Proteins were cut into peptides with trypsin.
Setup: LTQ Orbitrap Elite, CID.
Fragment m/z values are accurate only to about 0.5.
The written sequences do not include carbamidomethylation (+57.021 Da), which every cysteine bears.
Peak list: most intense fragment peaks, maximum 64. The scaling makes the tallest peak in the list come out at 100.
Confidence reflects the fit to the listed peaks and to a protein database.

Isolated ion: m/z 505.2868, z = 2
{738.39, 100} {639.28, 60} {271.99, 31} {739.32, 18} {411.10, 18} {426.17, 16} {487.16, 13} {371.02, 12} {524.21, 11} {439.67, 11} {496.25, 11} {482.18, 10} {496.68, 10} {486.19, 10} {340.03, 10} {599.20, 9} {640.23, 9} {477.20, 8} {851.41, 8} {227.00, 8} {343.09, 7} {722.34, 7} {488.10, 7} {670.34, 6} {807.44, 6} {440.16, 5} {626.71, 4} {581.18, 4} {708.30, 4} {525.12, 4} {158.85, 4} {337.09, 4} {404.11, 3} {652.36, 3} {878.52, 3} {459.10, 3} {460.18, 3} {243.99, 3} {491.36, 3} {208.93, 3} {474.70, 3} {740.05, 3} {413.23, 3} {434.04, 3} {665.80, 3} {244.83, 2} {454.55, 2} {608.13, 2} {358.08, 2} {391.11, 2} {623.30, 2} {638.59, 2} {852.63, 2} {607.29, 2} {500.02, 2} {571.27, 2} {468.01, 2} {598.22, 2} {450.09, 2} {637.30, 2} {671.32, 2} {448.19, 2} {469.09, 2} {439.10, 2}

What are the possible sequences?
TGIVDLAHAL - 99%

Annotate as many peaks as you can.
158.85 b2 | 243.99 a3 | 271.99 b3 | 340.03 y3 | 343.09 a4 | 371.02 b4 | 411.10 y4 | 426.17 y8++ | 439.67 b9++ | 486.19 b5 | 496.25 parent-H2O++ | 524.21 y5 | 525.12 y5 isotope | 581.18 b6-H2O | 599.20 b6 | 639.28 y6 | 640.23 y6 isotope | 652.36 b7-H2O | 670.34 b7 | 671.32 b7 isotope | 738.39 y7 | 739.32 y7 isotope | 807.44 b8 | 851.41 y8 | 878.52 b9

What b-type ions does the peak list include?
b2, b3, b4, b5, b6, b7, b8 and b9.

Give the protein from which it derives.
Bifunctional purine biosynthesis protein PurH (purH, A0A154IRE2, Rhizobium leguminosarum), residues 27 to 36 (other genes whose proteins hold it: 1).

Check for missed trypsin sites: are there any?
None.

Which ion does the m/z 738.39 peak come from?
At m/z 738.39 the ion is y7, which denotes the last 7 residues (VDLAHAL), charge 1+.